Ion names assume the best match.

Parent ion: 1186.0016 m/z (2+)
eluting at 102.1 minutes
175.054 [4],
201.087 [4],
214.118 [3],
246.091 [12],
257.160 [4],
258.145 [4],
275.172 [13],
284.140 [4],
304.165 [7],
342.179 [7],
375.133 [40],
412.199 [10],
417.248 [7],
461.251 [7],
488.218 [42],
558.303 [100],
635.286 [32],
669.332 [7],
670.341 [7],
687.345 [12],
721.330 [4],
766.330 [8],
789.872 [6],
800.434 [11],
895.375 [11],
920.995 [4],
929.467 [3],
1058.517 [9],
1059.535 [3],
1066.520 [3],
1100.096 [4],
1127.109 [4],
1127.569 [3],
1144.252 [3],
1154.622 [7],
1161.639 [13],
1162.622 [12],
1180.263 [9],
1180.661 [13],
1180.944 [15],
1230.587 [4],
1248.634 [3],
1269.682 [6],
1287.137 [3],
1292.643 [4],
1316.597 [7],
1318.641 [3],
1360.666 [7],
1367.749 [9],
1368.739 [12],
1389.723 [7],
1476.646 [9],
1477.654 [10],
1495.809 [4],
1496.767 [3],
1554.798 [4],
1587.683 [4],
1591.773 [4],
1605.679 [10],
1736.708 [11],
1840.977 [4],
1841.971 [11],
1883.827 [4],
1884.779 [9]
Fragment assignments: 275.17: y2, 461.25: y3, 558.30: y4, 687.35: y5, 800.43: y6, 929.47: y7, 1058.52: y8, 1316.60: y10, 1476.65: y11, 1605.68: y12, 1736.71: y13, 175.05: b1, 246.09: b2, 375.13: b3, 488.22: b4, 635.29: b5, 766.33: b6, 895.38: b7, 257.16: y2-H2O, 258.15: y2-NH3, 669.33: y5-H2O, 1587.68: y12-H2O, 201.09: int. AE, 284.14: int. PW, 412.20: int. PWQ, 1477.65: y11 isotope
Proposed sequence: [Carbamyl]-MAELFMEC[Carbamidomethyl]EEEELEPWQK [99%]
Share of listed intensity explained: 62%
Neutral mass: 2369.989 Da

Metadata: Organism: Homo sapiens. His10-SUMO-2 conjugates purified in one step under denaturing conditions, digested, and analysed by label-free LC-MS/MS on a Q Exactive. The sample: strain: U2OS; treatment: hydroxyurea; time: 24 h; extract: His10-SUMO-2 conjugate purification (denaturing). The proteins had been digested by trypsin. Spectra were acquired by HCD fragmentation.